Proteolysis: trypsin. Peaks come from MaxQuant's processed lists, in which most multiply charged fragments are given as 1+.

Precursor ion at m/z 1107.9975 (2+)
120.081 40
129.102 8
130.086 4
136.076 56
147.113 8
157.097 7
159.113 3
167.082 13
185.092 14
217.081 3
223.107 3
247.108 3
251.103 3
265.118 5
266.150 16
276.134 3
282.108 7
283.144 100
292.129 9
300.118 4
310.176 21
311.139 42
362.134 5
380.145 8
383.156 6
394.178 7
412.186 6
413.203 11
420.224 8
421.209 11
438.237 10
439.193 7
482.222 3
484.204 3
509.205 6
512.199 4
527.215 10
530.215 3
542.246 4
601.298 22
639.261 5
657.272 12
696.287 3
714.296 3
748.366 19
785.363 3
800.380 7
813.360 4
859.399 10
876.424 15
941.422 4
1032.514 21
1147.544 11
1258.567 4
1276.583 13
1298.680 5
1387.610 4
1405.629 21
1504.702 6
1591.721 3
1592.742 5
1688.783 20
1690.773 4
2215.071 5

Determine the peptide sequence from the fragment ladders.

The 2+ precursor ion, m/z 1107.9975, has neutral mass 2213.980 Da.

Take water plus a proton (19.018) as the start and read the y series from the C-terminus:
y1 147.113: +128.095 = K
y2 310.176: +163.063 = Y
y3 438.237: +128.061 = Q
y4 601.298: +163.061 = Y
y5 748.366: +147.068 = F
y6 876.424: +128.058 = Q
y ion 1032.514: +156.090 = perhaps R, or G + V (order unknown)
y ion 1147.544: +115.030 = D
y ion 1276.583: +129.039 = E
y ion 1405.629: +129.046 = E
y ion 1504.702: +99.073 = V
y ion 1591.721: +87.019 = S
y ion 1688.783: +97.062 = P
Remainder from the last y ion to MH+: 526.20 = residues left unassigned

b series, reading in from the N-terminus, initial value a proton (1.007):
b2 311.139: +310.132 = perhaps F + Y (order unknown)
b3 412.186: +101.047 = T
b4 527.215: +115.029 = D

From these steps alone: [310.132]TDPSVEED[156.090]QFYQYK.

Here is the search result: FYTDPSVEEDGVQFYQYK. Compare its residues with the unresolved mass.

The gap of 310.132 is FY, calculated 310.132.
The gap of 156.090 is GV, calculated 156.090.
The peptide's calculated mass is 2213.979 Da.

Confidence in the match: 0.99
Fragment ions:
ion	m/z
F immonium	120.08
y1-18	129.10
y1-17	130.09
Y immonium	136.08
y1	147.11
internal GV	157.10
internal PS-18	167.08
internal PS	185.09
internal TD	217.08
internal YT-18	247.11
internal YT	265.12
internal QF	276.13
internal DPS-18	282.11
a2	283.14
internal YQ	292.13
internal DPS	300.12
y2	310.18
b2	311.14
internal YTD-18	362.13
internal YTD	380.15
b3-18	394.18
b3	412.19
internal PSVE	413.20
y3-18	420.22
y3-17	421.21
y3	438.24
b4-18	509.21
b4	527.22
internal PSVEE	542.25
y4	601.30
internal PSVEED	657.27
y5	748.37
y6-17	859.40
y6	876.42
y8	1032.51
y9	1147.54
y10-18	1258.57
y10	1276.58
y11-18	1387.61
y11	1405.63
y12	1504.70
y13	1591.72
y14	1688.78